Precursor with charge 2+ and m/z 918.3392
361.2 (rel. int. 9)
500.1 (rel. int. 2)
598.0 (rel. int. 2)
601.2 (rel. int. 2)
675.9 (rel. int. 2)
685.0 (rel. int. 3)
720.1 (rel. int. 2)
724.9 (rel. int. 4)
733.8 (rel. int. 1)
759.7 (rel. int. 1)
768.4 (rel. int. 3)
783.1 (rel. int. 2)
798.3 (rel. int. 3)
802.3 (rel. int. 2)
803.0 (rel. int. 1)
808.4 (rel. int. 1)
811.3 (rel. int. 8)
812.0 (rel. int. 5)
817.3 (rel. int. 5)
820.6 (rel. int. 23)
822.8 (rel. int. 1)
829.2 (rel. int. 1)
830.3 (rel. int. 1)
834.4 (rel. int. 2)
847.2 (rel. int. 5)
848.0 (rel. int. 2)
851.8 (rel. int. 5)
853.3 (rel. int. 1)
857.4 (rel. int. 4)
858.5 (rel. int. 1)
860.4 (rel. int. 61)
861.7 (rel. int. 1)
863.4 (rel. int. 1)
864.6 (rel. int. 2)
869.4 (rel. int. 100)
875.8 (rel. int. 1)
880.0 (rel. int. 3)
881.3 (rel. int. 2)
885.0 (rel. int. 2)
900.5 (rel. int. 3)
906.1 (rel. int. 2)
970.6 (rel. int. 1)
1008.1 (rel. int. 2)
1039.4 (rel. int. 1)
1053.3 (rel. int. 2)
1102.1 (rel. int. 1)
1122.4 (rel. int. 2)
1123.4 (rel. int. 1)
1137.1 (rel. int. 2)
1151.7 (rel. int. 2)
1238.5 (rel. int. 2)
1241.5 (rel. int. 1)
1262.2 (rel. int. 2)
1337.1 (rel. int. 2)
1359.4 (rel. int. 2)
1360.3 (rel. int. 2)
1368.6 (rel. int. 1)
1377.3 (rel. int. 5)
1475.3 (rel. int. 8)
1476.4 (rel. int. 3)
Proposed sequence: AMS(ph)EVTS(ph)LHEDDWR
Estimated probability: 95%
Mods: phosphorylation on S3 and phosphorylation on S7
Chemical formula: C70H108N20O32P2S
Monoisotopic mass: 1834.6634 Da
Error: +0.2 ppm
Cleavages seen: 5 of 13
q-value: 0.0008
Protein match: Lipolysis-stimulated lipoprotein receptor (Lsr, Q99KG5)
Organism: Mus musculus
Order not fixed by the main ion series: A1-M2, S3-V5, T6-L8, E10-D12, W13-R14
Matched peaks:
- y2, 361.2
- b5-H3PO4, 500.1
- b6-H3PO4, 601.2
- y11-H3PO4^2, 685.0
- y5, 720.1
- y11-H2O^2, 724.9
- y12^2, 817.3
- y6, 857.4
- y6 M+1, 858.5
- precursor-H3PO4^2, 869.4
- b8-H3PO4, 881.3
- y8-H3PO4, 1039.4
- y9, 1238.5
- y11-H3PO4, 1368.6
- b12-H3PO4, 1377.3
- b12, 1475.3
- b12 M+1, 1476.4

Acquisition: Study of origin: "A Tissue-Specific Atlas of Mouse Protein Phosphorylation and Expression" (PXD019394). The sample is from Mus musculus. Sample details: run type: fraction series; material: testis; extract: phosphopeptides, SCX-IMAC enrichment; fraction: 4. Proteolytic enzyme: trypsin. Instrument: LTQ Orbitrap, CID. Fragments were measured at unit resolution, so match them within 0.5 m/z.